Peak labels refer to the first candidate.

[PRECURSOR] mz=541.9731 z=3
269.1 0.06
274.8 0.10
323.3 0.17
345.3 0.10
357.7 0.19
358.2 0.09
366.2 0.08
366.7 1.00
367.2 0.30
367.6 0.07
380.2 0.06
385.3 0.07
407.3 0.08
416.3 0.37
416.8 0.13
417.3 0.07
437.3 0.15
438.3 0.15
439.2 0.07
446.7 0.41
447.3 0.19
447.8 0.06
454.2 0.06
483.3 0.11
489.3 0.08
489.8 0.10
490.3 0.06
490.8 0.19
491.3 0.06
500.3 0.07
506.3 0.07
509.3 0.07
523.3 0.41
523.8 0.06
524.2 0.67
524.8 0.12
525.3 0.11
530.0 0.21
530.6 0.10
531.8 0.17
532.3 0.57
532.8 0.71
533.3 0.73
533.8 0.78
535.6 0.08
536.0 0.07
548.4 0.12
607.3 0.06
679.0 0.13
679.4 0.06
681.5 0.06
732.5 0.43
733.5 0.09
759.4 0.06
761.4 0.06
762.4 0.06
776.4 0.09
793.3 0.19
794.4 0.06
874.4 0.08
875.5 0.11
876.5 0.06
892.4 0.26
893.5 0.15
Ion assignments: 548.4 y2, 274.8 y2²⁺, 732.5 y4, 366.7 y4²⁺, 416.3 y5²⁺, 509.3 y7²⁺, 607.3 b5, 793.3 b7, 892.4 b8, 446.7 b8²⁺, 874.4 b8-H2O, 733.5 y4 iso1, 794.4 b7 iso1, 893.5 b8 iso1
Sequence: IMNTFSVVPSPK[+304.2054] [50%] / none of these [50%]
Measured neutral mass: 1622.897 Da

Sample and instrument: The specimen is from Homo sapiens. Streptavidin bead capture with biotinylated SST baits, acidic elution, TCEP reduction, 4-vinylpyridine alkylation, trypsin digestion, iTRAQ 8-plex labelling, pooled; C18 or high pH fractionation; nanoLC C18 on Orbitrap Fusion, SPS-MS3 (CID MS2, HCD MS3). Sample details: material: brain frontal lobe extract; clinical group: non-dementia postmortem; extract: streptavidin affinity capture eluate with biotinylated somatostatin peptide baits; mixed baits: SST28, SST14, SST14Δ7–10 control. Protease used: trypsin. Precursors were fragmented using CID; instrument: Orbitrap Fusion ETD. Fragments were measured at unit resolution, so match them within 0.5 m/z.